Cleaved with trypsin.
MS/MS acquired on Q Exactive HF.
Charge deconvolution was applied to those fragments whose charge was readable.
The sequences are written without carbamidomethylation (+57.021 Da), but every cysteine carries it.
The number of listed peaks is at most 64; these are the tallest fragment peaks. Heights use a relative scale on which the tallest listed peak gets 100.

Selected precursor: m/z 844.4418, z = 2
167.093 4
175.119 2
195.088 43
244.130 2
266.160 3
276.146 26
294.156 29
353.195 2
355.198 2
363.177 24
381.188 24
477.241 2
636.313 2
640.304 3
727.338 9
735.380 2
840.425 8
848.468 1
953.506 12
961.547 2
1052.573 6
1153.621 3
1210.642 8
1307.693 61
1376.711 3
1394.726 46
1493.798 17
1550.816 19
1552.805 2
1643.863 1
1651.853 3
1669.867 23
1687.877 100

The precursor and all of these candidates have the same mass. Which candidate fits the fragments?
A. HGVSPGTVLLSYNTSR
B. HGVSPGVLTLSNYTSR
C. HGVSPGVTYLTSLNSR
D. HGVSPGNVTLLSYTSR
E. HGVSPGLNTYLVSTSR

A fits best. Compare the matched b and y ions: 20 for A, 15 for B, 12 for C, 10 for D and 10 for E.

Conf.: 99%
Peak assignments: 167.09: a2, 175.12: y1, 195.09: b2, 244.13: int(GVS), 266.16: a3, 276.15: b3-H2O, 294.16: b3, 353.20: a4, 355.20: int(PGTV), 363.18: b4-H2O, 381.19: b4, 477.24: y4, 636.31: b7, 640.30: y5, 727.34: y6, 735.38: b8, 840.43: y7, 848.47: b9, 953.51: y8, 961.55: b10, 1052.57: y9, 1153.62: y10, 1210.64: y11, 1307.69: y12, 1376.71: y13-H2O, 1394.73: y13, 1493.80: y14, 1550.82: y15, 1687.88: precursor